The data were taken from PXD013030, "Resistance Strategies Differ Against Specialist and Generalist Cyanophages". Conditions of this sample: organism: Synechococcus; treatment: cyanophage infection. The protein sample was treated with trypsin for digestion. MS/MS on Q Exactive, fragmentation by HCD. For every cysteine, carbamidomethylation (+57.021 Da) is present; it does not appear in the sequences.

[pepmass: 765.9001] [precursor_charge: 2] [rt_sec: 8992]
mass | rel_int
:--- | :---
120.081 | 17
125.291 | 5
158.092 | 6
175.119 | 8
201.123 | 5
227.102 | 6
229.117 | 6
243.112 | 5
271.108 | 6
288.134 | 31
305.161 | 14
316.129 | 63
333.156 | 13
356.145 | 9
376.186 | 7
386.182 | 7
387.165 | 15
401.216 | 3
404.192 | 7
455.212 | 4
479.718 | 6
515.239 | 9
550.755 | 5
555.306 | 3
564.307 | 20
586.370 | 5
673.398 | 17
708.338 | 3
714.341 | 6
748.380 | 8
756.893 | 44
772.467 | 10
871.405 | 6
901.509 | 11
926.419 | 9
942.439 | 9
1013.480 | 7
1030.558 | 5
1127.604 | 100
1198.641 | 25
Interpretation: none found